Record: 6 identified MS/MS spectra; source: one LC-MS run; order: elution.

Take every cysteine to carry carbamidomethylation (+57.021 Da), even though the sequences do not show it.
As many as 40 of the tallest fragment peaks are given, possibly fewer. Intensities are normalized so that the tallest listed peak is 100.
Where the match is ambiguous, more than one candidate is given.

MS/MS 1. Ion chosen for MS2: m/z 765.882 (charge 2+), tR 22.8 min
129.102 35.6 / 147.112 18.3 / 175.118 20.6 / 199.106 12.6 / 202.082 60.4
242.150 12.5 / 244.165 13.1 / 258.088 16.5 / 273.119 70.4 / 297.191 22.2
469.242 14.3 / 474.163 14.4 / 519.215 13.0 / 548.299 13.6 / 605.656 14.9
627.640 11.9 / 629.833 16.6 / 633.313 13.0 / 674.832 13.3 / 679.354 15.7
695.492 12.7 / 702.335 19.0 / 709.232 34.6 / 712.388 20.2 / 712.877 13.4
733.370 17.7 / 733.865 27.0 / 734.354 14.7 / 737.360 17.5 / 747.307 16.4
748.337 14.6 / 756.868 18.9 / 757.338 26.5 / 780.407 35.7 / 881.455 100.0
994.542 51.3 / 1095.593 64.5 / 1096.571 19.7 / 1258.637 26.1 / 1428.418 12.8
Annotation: y1-18 (129.10), y1 (147.11), b2 (202.08), b3 (273.12), b5-18 (519.22), y10^2 (548.30), y11^2 (629.83), y6 (679.35), precursor-18^2 (756.87), y7 (780.41), y8 (881.46), y9 (994.54), y10 (1095.59), y11 (1258.64)
Leading candidate: SNAYTITTSSRMAK (confidence 99%)
Molecular formula: C63H107N19O23S

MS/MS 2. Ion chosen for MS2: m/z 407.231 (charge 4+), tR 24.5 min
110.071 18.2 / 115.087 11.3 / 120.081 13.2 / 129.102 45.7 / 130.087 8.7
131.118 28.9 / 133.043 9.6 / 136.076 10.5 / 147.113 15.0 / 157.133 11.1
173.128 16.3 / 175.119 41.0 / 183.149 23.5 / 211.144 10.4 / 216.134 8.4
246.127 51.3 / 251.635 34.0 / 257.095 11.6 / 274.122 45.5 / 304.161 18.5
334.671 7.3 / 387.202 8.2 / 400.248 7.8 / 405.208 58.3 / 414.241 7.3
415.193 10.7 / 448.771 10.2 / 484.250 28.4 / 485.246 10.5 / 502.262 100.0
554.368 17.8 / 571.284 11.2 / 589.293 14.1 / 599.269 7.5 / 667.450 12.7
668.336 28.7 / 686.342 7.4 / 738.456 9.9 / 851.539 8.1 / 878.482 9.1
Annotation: Imm-C(cam) (133.04), y1 (175.12), int PL-28 (183.15), int PL (211.14), int SK (216.13), a2 (246.13), y4^2 (251.64), b2 (274.12), y2 (304.16), y6-18^2 (334.67), b3 (387.20), y3 (405.21), b7^2 (414.24), y4-18 (484.25), y4 (502.26), y5-18 (571.28), y5 (589.29), y6-18 (668.34), y6 (686.34)
Leading candidate: LCLSKKPLPSPTER (confidence 99%)
Molecular formula: C71H124N20O21S

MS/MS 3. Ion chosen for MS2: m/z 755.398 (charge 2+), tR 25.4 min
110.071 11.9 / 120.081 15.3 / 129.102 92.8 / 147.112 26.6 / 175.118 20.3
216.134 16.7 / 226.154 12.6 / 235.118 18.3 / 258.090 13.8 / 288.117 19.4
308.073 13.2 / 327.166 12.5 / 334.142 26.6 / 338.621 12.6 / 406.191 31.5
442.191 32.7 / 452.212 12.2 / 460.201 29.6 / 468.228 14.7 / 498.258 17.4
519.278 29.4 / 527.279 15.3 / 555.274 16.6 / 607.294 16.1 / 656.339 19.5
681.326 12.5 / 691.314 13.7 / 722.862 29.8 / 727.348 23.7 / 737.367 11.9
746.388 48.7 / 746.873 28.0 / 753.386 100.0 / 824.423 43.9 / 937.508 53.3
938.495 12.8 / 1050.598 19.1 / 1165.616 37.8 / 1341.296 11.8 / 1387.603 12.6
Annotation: Imm-H (110.07), y1-18 (129.10), y1 (147.11), int SK (216.13), int PH (235.12), b3-18 (327.17), y4 (406.19), b4-18 (442.19), b4 (460.20), y5 (519.28), b5-18 (555.27), y6 (656.34), precursor-18^2 (746.39), y7 (753.39), y8 (824.42), y9 (937.51), y10 (1050.60), y11 (1165.62)
Leading candidate: ESKDILAPHIGSDK (confidence 99%)
Molecular formula: C65H108N18O23

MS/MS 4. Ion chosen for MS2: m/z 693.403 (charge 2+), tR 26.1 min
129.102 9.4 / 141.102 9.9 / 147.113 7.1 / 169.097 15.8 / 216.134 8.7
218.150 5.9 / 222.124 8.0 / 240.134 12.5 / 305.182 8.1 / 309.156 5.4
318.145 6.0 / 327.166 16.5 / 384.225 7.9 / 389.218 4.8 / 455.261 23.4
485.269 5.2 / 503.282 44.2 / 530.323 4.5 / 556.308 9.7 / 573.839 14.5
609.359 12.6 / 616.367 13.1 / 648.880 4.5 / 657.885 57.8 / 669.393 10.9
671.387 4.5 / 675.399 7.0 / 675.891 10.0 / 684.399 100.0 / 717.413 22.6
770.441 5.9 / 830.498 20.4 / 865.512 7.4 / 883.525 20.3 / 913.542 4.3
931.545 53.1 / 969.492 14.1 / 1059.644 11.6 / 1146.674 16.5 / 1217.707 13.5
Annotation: y1-18 (129.10), a2 (141.10), y1 (147.11), b2 (169.10), int SK (216.13), y2 (218.15), b3-18 (222.12), b3 (240.13), y3 (305.18), b4-18 (309.16), b4 (327.17), int PASK (384.23), b5 (455.26), y5-18 (485.27), y5 (503.28), y10^2 (530.32), b6 (556.31), y11^2 (573.84), y12^2 (609.36), y6 (616.37), y13-18^2 (648.88), y13^2 (657.89), b7 (669.39), precursor-18^2 (684.40), y7 (717.41), b8 (770.44), y8 (830.50), b9-18 (865.51), b9 (883.53), y9-18 (913.54), y9 (931.55), y10 (1059.64), y11 (1146.67), y12 (1217.71)
Leading candidate: APASKTLTLPTSAK (confidence 99%)
Molecular formula: C61H108N16O20

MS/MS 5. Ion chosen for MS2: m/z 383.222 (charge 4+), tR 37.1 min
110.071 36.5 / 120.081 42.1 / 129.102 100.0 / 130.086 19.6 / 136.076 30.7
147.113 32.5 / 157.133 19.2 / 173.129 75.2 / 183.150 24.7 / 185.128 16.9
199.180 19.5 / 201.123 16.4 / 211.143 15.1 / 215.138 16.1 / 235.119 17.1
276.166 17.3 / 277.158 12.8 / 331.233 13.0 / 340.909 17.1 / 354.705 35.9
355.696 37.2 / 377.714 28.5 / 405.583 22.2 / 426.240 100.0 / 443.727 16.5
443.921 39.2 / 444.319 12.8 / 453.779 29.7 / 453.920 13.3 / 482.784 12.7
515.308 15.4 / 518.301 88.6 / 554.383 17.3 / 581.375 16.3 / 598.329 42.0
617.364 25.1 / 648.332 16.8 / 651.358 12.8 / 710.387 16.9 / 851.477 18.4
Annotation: Imm-H (110.07), Imm-F (120.08), y1-18 (129.10), y1-17 (130.09), y1 (147.11), a2 (173.13), b2 (201.12), y3 (331.23), y11^3 (405.58), y12^3 (443.92), y4 (444.32), y9^2 (515.31), y5 (581.38)
Leading candidate: TVDGKSTFLHILAK (confidence 99%)
Molecular formula: C70H116N18O20

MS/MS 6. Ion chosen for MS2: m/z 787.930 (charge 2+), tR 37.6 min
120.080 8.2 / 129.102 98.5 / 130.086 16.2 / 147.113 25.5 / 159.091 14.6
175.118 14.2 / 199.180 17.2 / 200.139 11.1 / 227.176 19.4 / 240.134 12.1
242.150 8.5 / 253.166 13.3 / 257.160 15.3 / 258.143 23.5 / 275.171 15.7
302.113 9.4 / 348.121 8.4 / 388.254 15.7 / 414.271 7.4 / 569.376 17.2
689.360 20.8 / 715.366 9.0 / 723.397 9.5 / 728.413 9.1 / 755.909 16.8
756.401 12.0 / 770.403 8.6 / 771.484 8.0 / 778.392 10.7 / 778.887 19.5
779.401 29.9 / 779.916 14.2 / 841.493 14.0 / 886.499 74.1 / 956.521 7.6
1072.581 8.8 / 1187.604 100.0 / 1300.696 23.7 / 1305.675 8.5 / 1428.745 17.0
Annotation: y1-18 (129.10), y1-17 (130.09), y1 (147.11), Imm-W (159.09), int LQ (242.15), b2-17 (253.17), y2-18 (257.16), y2-17 (258.14), y2 (275.17), int DW (302.11), y3 (388.25), b5 (569.38), y5 (689.36), b8 (886.50), b9 (1072.58), b10 (1187.60), b11 (1300.70), y11 (1305.68), b12 (1428.75)
Leading candidate: LRSIVTTDWDLQK (confidence 99%)
Molecular formula: C70H115N19O22

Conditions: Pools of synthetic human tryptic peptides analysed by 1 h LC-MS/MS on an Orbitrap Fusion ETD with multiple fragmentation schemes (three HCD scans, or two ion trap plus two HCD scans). Sample details: run type: standard. Fragmentation = HCD. No biological sample was used; the peptides were synthesised.